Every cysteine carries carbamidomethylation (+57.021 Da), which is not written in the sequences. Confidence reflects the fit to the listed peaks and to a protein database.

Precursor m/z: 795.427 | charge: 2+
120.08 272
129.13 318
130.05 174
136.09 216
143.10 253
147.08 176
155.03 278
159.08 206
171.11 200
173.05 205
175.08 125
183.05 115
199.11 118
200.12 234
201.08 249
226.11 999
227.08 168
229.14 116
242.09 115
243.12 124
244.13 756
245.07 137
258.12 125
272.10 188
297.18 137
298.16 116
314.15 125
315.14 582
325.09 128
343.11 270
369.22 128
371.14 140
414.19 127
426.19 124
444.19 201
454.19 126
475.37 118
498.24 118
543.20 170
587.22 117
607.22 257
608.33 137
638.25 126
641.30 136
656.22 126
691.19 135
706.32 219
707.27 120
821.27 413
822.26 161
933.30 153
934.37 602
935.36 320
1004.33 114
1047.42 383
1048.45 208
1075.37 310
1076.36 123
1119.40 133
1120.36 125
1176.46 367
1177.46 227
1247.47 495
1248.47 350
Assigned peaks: {"129.13": "y1-H2O", "136.09": "imm. Y", "147.08": "y1", "155.03": "b2-H2O", "173.05": "b2", "226.11": "y2-H2O or b3-H2O", "244.13": "y2", "297.18": "y3-H2O", "315.14": "y3", "325.09": "b4-H2O", "343.11": "b4", "414.19": "b5", "426.19": "y4-H2O", "444.19": "y4", "543.20": "b6", "607.22": "y5", "608.33": "y5 13C", "638.25": "b7-H2O", "656.22": "b7", "706.32": "y6", "707.27": "y6 13C", "821.27": "y7", "822.26": "y7 13C", "934.37": "y8", "935.36": "y8 13C", "1047.42": "y9", "1048.45": "y9 13C", "1176.46": "y10", "1177.46": "y10 13C", "1247.47": "y11", "1248.47": "y11 13C"}
Matches:
- ATAVAEILDVYEAPK (confidence 80%)
- ATAVAEILDVYEPAK (confidence 15%)
These differ by one swap of neighbours.

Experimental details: Sample species: Exaiptasia diaphana. Host fraction separated from symbionts by centrifugation, freeze-dried; proteins from metabolite-extraction pellet by filter-aided prep (SDC, reduction, alkylation, trypsin), C18 desalting; nanoLC C18 gradient, Orbitrap Fusion Lumos DDA top-20 HCD, ion-trap MS2. Sample conditions: material: host tissue fraction (symbionts removed). The digesting enzyme was trypsin. MS/MS on Orbitrap Fusion Lumos, fragmentation by HCD. The fragment scans are low resolution (about ±0.5 m/z).